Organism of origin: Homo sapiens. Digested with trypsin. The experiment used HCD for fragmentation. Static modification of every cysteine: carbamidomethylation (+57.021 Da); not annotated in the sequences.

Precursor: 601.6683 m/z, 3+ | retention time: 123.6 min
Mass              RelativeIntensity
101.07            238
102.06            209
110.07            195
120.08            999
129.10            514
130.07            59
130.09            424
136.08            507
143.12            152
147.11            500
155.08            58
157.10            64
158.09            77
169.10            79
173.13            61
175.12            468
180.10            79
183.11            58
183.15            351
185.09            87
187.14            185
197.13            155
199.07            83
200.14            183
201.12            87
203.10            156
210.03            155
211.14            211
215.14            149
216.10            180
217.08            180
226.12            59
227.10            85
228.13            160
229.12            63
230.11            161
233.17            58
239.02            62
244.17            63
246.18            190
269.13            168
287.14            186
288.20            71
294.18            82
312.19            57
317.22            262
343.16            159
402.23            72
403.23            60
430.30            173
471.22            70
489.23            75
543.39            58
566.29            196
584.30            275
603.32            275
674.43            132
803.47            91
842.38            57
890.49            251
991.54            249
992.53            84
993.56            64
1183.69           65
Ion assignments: 101.07 = immonium Q, 102.06 = immonium E, 129.10 = y1-H2O, 130.09 = y1-NH3, 147.11 = y1, 185.09 = b2-H2O, 203.10 = b2, 246.18 = y2, 294.18 = int PLT-H2O, 312.19 = int PLT, 317.22 = y3, 402.23 = y7²⁺, 430.30 = y4, 471.22 = b5-H2O, 489.23 = b5, 543.39 = y5, 584.30 = b6-H2O, 674.43 = y6, 803.47 = y7, 890.49 = y8, 991.54 = y9, 1183.69 = y11-H2O
Top candidate: TTQSALPLTSEMLIAVK
Reliability: confident
PTMs: none | Chemical formula: C79H139N19O26S | Calculated mass: 1801.9859 Da | Precursor error: -1.6 ppm | Share of listed intensity explained: 38% | Protein match: Centrosomal protein of 152 kDa (CEP152, O94986) | Taxon: Homo sapiens | Measured neutral mass: 1801.983 Da